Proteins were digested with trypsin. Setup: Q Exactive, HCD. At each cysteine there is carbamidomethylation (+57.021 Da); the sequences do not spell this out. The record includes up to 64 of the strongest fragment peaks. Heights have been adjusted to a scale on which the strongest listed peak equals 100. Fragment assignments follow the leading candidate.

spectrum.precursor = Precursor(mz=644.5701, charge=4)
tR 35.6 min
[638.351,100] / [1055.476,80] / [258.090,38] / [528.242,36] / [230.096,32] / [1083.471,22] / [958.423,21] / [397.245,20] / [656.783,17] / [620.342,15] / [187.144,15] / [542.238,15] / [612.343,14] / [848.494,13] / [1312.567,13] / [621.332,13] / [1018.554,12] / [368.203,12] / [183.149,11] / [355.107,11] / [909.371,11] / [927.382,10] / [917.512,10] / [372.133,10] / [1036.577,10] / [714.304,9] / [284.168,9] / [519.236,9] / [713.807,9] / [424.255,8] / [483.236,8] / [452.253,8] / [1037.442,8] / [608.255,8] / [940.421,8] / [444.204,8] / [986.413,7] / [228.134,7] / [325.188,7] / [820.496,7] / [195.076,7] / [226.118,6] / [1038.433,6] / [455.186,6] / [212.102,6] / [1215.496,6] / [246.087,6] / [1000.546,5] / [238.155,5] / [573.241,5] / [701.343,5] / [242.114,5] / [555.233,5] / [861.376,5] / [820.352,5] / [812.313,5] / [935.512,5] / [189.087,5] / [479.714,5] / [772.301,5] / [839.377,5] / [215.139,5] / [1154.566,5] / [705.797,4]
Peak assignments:
- 284.168: y2
- 444.204: y3
- 573.241: y4
- 701.343: y5
- 861.376: y6
- 958.423: y7
- 479.714: y7 2+
- 1055.476: y8
- 528.242: y8 2+
- 1215.496: y9
- 608.255: y9 2+
- 1312.567: y10
- 656.783: y10 2+
- 713.807: y11 2+
- 397.245: b3
- 638.351: b6
- 368.203: b7 2+
- 848.494: b8
- 935.512: b9
- 1036.577: b10
- 555.233: y4-H2O
- 940.421: y7-H2O
- 1038.433: y8-NH3
- 519.236: y8-H2O 2+
- 620.342: b6-H2O
- 621.332: b6-NH3
- 917.512: b9-H2O
- 1018.554: b10-H2O
- 820.496: a8
- 187.144: internal-TI-CO
- 189.087: internal-ST
- 212.102: internal-NP
- 215.139: internal-TI
- 228.134: internal-IN
- 230.096: internal-PC-CO
- 242.114: internal-PSG
- 258.090: internal-PC
- 325.188: internal-INP
- 372.133: internal-NPC
- 452.253: internal-PSGPI
- 483.236: internal-PPCK
- 812.313: internal-PCKECH
- 714.304: y11 2+ iso1
Putative IDs:
- [+26.0157]-KLEPSGPISTINPCPPCKECHK (0.85)
Modified residues: an acetaldehyde adduct on the N-terminus | Theoretical neutral mass: 2574.2393 Da | Precursor mass error: +4.7 ppm | Explained intensity: 78%